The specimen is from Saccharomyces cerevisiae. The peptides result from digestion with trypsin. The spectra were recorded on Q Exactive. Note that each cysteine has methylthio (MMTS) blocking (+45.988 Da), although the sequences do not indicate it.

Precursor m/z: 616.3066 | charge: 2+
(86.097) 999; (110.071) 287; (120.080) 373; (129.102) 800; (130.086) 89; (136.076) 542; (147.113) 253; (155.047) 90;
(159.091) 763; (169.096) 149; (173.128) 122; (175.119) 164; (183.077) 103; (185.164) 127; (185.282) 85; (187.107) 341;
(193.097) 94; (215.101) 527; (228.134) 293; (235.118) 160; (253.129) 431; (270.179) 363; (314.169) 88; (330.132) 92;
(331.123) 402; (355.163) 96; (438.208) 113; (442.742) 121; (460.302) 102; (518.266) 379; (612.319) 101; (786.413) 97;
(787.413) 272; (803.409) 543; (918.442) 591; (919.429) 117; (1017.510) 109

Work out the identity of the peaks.
175.119 = y1 +R; 518.266 = y4 +TNQ; 803.409 = y6 +WV; 918.442 = y7 +D; 1017.510 = y8 +V; 215.101 = b2 +VD; 314.169 = b3 +V; 187.107 = a2; 159.091 = imm. W

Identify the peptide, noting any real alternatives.
1. VDVDWVTNQR | high

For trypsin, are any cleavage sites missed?
Zero.

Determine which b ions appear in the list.
b2 and b3.